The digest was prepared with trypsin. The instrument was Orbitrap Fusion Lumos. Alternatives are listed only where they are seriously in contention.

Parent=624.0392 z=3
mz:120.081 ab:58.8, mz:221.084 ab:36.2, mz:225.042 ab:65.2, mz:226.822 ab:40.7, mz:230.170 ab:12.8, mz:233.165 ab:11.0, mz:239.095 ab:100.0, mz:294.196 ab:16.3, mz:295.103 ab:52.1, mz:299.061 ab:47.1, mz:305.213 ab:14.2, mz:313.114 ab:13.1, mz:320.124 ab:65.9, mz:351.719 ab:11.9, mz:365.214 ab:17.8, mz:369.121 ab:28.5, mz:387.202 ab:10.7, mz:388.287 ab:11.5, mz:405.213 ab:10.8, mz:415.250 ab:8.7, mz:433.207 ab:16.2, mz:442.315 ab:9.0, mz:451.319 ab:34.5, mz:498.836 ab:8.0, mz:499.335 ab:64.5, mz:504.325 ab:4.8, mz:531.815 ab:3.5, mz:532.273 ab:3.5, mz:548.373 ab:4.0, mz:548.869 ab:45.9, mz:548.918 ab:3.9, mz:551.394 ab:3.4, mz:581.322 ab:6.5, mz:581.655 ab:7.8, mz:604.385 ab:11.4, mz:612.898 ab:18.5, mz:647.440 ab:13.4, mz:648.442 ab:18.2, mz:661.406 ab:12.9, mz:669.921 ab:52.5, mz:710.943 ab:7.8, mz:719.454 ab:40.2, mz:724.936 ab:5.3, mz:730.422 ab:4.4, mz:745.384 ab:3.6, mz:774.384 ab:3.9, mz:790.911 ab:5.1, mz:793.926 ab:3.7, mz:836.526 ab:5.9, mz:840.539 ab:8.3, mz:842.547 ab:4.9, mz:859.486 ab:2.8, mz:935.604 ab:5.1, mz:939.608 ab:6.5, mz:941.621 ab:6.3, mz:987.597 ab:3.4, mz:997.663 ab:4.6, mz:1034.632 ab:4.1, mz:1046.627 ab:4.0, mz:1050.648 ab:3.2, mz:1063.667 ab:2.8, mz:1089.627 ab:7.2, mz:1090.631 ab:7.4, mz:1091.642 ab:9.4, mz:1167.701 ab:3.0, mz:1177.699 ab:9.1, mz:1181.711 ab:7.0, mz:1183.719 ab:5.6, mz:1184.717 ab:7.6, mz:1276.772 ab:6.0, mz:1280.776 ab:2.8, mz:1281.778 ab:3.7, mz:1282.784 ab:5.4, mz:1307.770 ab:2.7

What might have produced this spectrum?
GDFIVNQVNK(tmtpro)K(tmtpro) (0.99)

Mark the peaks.
320.12,b3
499.34,y3(2+)
120.08,F immonium
669.92,y6(2+)
548.87,y4(2+)
719.45,y7(2+)
451.32,y1
612.90,y5(2+)
433.21,b4
305.21,cleaved tag
661.41,y6-NH3(2+)
604.39,y5-NH3(2+)
405.21,a4
442.32,y2(2+)
710.94,y7-NH3(2+)
997.66,y3
774.38,b7
532.27,b5

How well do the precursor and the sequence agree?
Theoretical m/z = 624.0396, thus error = -0.6 ppm.

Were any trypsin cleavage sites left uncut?
Missed sites: 1, after K10.

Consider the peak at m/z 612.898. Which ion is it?
That peak, m/z 612.898, is y5(2+): the last 5 residues (QVNKK), charge 2+.